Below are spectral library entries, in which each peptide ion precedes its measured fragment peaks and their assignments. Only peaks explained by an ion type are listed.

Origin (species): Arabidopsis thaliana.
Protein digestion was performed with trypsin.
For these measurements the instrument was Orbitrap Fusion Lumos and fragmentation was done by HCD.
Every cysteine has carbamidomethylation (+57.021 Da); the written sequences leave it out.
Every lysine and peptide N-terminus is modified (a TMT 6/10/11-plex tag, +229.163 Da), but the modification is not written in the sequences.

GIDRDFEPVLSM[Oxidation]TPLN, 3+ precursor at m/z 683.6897
133.061;31(y1)  183.149;53(internal PL-CO)  211.144;38(internal PL)  230.170;15(whole tag)  246.145;12(y2)  326.171;11(y3-NH3)
343.198;50(y3)  531.775;32(b7++)  580.301;25(b8++)  629.836;93(b9++)  686.378;100(b10++)  720.889;48(b11-H2O++)
729.894;93(b11++)  794.406;33(b12-H2O++)  803.412;40(b12++)  803.914;47(b12++ iso1)  844.930;27(b13-H2O++)  853.934;21(b13++)
1062.544;10(b7)  1258.667;13(b9)
Confidence: 99%

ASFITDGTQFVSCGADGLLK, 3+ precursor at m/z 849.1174
120.081;34(imm. F)  217.082;10(internal TD)  230.114;8(internal TQ)  230.170;32(whole tag)  248.070;6(internal SC)  256.093;14(internal TDG-H2O)
274.104;6(internal TDG)  276.134;6(internal QF)  289.096;6(internal CGA)  301.207;7(b1)  305.091;9(internal SCG)  376.276;100(y1)
404.124;7(internal CGAD)  489.361;97(y2)  535.309;39(b3)  566.797;23(y9-NH3++)  602.445;20(y3)  620.398;9(a4)
648.393;92(b4)  659.466;78(y4)  731.432;6(b5-H2O)  749.441;45(b5)  774.494;53(y5)  845.531;21(y6)
864.468;57(b6)  902.553;48(y7)  921.489;32(b7)  994.543;10(a8)  1004.527;19(b8-H2O)  1022.537;37(b8)
1062.583;24(y8)  1122.601;9(a9)  1132.588;15(b9-H2O)  1149.614;72(y9)  1150.602;87(b9)  1248.684;13(y10)
1297.663;35(b10)  1395.750;7(y11)  1396.732;20(b11)
Confidence: 99%